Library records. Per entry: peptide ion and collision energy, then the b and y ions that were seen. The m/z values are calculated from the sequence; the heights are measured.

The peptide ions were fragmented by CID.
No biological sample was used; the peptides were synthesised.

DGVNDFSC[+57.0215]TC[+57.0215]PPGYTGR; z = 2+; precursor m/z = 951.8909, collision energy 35
272.12	1	b3+
333.19	4	y3+
386.17	1	b4+
454.21	1	y8++
496.25	2	y4+
501.19	2	b5+
553.27	3	y5+
628.26	1	y11++
648.26	3	b6+
650.33	7	y6+
701.80	1	y12++
735.29	3	b7+
747.38	100	y7+
759.31	1	y13++
816.33	6	y14++
865.87	1	y15++
894.38	2	y16++
895.33	3	b8+
907.41	16	y8+
996.37	4	b9+
1008.46	8	y9+
1156.40	26	b10+
1168.49	10	y10+
1253.46	2	b11+
1255.52	19	y11+
1350.51	1	b12+
1402.59	6	y12+
1407.53	1	b13+
1517.61	3	y13+
1570.59	6	b14+
1631.66	1	y14+
1671.64	2	b15+
1728.66	1	b16+
1730.73	1	y15+

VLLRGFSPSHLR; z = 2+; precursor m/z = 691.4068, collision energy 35
213.16	6	b2+
288.20	9	y2+
326.24	9	b3+
387.24	4	b7++
422.23	2	y7++
425.26	7	y3+
435.76	6	b8++
479.28	8	b9++
482.34	39	b4+
512.29	18	y4+
528.79	14	y9++
539.37	19	b5+
547.81	37	b10++
585.33	23	y10++
604.35	44	b11++
609.35	51	y5+
641.87	20	y11++
686.43	6	b6+
696.38	12	y6+
773.47	27	b7+
843.45	17	y7+
870.52	5	b8+
900.47	100	y8+
957.55	38	b9+
1056.57	1	y9+
1094.61	27	b10+
1169.65	1	y10+
1207.69	53	b11+

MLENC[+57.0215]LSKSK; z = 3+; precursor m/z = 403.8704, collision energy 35
117.58	1	y2++
147.11	1	y1+
225.14	1	y4++
234.14	1	y2+
245.13	11	b2+
281.68	1	y5++
361.70	1	y6++
362.24	1	y3+
374.17	2	b3+
418.72	5	y7++
449.27	7	y4+
483.24	61	y8++
488.22	1	b4+
532.25	1	b9++
539.78	100	y9++
562.36	2	y5+
648.25	2	b5+
722.39	1	y6+
761.33	1	b6+
836.43	1	y7+
848.36	1	b7+
965.47	1	y8+
976.46	1	b8+